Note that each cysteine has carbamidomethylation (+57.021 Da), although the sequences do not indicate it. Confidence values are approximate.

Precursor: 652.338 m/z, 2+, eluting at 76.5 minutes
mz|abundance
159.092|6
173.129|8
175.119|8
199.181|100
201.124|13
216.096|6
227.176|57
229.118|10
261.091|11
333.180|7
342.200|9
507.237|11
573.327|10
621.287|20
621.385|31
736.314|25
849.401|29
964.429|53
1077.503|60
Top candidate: LLLDLDNSSGEK
Chance of being right: 99%
Modifications: none
Theoretical neutral mass: 1302.6667 Da
Cleavages seen: 7 of 11
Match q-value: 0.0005
Residues whose order the peaks leave open: G10-K12
Peak annotations: 333.180 y3 +GEK, 507.237 y5 +SS, 621.287 y6 +N, 736.314 y7 +D, 849.401 y8 +L, 964.429 y9 +D, 1077.503 y10 +L, 227.176 b2 +LL, 199.181 a2, 201.124 internal-LD-CO, 229.118 internal-LD

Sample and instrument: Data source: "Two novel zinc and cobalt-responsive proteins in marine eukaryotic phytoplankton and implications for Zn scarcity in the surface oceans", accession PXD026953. Sample conditions: organism: Thalassiosira pseudonana; strain: CCMP1335; material: whole cells; treatment: cobalt added (no zinc); time: log phase; medium: EDTA-buffered trace metal seawater medium. Protease: trypsin. Which instrument? Q Exactive.